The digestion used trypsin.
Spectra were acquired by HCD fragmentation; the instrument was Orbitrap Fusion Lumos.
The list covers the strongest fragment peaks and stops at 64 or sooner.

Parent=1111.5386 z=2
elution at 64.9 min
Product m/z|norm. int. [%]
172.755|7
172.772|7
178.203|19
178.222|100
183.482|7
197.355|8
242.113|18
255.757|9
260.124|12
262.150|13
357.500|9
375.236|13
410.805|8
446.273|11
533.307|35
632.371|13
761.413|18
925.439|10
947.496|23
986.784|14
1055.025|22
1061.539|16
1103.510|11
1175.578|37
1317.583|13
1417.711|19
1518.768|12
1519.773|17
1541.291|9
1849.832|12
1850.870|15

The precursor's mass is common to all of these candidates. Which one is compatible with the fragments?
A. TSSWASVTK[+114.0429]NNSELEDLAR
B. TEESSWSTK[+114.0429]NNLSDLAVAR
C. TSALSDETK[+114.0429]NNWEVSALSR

The answer is TSALSDETK[+114.0429]NNWEVSALSR, option C.

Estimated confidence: firm, 99%
Fragment matches: b3-18 = 242.113, b3 = 260.124, y2 = 262.150, y3 = 375.236, y4 = 446.273, y5 = 533.307, y6 = 632.371, y7 = 761.413, y15(2+) = 925.439, y8 = 947.496, y9 = 1061.539, y10 = 1175.578, y11 = 1417.711, y12 = 1518.768, y12 iso1 = 1519.773